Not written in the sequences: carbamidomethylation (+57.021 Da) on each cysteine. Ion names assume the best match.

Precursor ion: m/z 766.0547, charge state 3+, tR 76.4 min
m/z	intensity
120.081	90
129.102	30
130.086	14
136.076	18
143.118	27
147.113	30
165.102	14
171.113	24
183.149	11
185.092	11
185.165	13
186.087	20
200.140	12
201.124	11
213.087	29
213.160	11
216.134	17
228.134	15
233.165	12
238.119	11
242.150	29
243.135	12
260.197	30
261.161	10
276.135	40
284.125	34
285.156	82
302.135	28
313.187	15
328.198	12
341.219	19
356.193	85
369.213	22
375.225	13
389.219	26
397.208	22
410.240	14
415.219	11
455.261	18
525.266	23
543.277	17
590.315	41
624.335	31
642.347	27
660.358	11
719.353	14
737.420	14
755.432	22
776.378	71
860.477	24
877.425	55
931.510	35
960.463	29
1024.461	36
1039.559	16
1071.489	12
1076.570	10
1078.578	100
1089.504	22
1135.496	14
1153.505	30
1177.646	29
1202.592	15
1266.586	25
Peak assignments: 120.081 F immonium; 129.102 y_1-H2O; 130.086 y_1-NH3; 147.113 y_1; 185.165 int(VL-CO); 200.140 int(QV-CO); 213.087 b_2-H2O; 213.160 int(VL); 228.134 int(QV); 233.165 int(LF-CO); 242.150 int(LQ); 243.135 int(LE); 260.197 y_2; 261.161 int(LF); 276.135 int(FQ); 284.125 b_3-H2O; 302.135 b_3; 313.187 int(ALQ); 341.219 int(LQV); 375.225 y_3; 389.219 int(LFQ); 397.208 b_4-H2O; 415.219 b_4; 525.266 b_5-H2O; 543.277 b_5; 590.315 y_5; 624.335 b_6-H2O; 642.347 b_6; 719.353 y_6; 737.420 b_7-H2O; 755.432 b_7; 776.378 y_7; 877.425 y_8; 960.463 y_9-CH4SO; 1024.461 y_9; 1089.504 y_10-CH4SO; 1135.496 y_10-H2O; 1153.505 y_10; 1202.592 y_11-CH4SO; 1266.586 y_11
Proposed peptides:
1) ETALQVLFQLEM[Oxidation]TGESQDLK (99%)
Chemical formula: C99H162N24O36S
Precursor mass error: +5.2 ppm
Matched intensity: 62%
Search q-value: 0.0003
Precursor neutral mass: 2295.142 Da
Likely also present: AVNAVFASIEEALAK, 2+, precursor 766.92. Ions: 171.113 b_2; 285.156 b_3; 356.193 b_4; 455.261 b_5; 660.358 y_6; 860.477 y_8; 931.510 y_9; 1078.578 y_10; 1177.646 y_11

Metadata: The proteins underwent trypsin digestion. Tandem mass spectra were obtained on Orbitrap Exploris 480 by means of HCD fragmentation.